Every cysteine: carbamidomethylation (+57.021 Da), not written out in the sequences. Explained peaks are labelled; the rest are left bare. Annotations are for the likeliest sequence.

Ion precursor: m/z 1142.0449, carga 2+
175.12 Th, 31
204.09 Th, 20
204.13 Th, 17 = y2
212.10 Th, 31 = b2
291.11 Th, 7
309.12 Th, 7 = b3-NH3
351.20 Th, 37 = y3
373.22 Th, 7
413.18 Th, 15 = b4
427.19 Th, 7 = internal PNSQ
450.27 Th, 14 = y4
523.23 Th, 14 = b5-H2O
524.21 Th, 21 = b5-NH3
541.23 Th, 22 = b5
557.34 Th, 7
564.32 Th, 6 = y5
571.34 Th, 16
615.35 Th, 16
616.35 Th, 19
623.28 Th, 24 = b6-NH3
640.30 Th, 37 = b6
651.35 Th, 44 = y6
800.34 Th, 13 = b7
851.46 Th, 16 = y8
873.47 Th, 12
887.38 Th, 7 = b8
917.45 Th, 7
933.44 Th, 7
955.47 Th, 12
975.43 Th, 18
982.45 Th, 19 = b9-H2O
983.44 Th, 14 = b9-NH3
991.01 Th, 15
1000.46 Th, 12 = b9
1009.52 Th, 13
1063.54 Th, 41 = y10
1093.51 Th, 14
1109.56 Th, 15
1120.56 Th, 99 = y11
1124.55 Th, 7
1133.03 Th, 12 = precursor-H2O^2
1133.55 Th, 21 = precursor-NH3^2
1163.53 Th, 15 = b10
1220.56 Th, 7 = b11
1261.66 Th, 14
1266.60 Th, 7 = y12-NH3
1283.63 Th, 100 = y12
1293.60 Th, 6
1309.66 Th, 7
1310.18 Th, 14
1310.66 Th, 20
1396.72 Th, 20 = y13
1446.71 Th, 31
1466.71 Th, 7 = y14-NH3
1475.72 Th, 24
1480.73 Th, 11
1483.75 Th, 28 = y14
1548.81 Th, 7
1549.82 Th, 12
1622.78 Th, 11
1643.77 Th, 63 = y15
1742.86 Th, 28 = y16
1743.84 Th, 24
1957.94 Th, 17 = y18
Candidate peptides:
  NPNSQVCSIYGPDTVSNVFGK	almost certain
Chemical formula: C98H151N27O34S; Monoisotopic mass: 2282.0637 Da; Precursor mass error: +5.0 ppm; Matched intensity: 66%; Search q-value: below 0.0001; Protein match: Sulfide:quinone oxidoreductase, mitochondrial (A0A7M7G480); Residues: 153-173; Observed mass: 2282.075 Da; Residues whose order the peaks leave open: N1-P2, P12-D13, T14-V15, G20-K21

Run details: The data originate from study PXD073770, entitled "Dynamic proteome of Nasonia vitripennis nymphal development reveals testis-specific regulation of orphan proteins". Species: Nasonia vitripennis. Protease: trypsin. Tandem mass spectra were obtained on Q Exactive HF.